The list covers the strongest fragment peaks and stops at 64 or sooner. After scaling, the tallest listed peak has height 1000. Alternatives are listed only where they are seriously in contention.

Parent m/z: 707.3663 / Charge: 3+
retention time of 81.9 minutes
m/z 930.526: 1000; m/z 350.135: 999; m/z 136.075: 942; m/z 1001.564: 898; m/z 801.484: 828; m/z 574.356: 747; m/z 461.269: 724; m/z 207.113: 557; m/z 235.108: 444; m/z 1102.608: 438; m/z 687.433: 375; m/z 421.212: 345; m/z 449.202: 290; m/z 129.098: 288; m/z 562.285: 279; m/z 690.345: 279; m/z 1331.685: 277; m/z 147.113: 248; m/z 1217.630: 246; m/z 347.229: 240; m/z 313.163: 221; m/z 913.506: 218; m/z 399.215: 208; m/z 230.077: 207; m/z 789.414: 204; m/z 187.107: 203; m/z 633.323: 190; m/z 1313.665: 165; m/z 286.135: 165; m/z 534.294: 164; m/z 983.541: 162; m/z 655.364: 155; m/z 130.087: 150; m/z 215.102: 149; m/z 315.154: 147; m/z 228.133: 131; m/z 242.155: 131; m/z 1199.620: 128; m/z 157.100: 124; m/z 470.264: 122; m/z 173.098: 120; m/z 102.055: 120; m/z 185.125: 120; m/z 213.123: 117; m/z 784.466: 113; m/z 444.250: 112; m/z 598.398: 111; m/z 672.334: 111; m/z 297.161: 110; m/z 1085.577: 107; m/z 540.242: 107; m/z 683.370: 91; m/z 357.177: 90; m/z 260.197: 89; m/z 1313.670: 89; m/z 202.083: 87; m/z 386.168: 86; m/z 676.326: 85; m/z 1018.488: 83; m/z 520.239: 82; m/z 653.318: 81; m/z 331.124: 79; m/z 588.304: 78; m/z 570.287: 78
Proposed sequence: YADVLAGVNDTAENLINSIK
ID confidence: very strong, 99%
Mods: none
Precursor mass error: -1.2 ppm
Explained intensity: 79%
Cleavages seen: 18 of 19
Peak identities: 102.055 [imm(E)]; 130.087 [y1-NH3]; 136.075 [imm(Y)]; 147.113 [y1]; 187.107 [internal-DV-CO]; 202.083 [internal-NS]; 207.113 [a2]; 215.102 [internal-DV]; 228.133 [internal-NL]; 230.077 [internal-ND]; 235.108 [b2]; 260.197 [y2]; 331.124 [internal-NDT]; 347.229 [y3]; 350.135 [b3]; 357.177 [internal-ENL]; 386.168 [internal-GVND]; 444.250 [y4-NH3]; 449.202 [b4]; 461.269 [y4]; 470.264 [internal-ENLI]; 534.294 [a5]; 562.285 [b5]; 574.356 [y5]; 633.323 [b6]; 672.334 [b7-H2O]; 687.433 [y6]; 690.345 [b7]; 789.414 [b8]; 801.484 [y7]; 913.506 [y8-NH3]; 930.526 [y8]; 1001.564 [y9]; 1018.488 [b10]; 1085.577 [y10-NH3]; 1102.608 [y10]; 1199.620 [y11-H2O]; 1217.630 [y11]; 1313.670 [y12-H2O]; 1331.685 [y12]

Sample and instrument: The proteins had been digested by trypsin.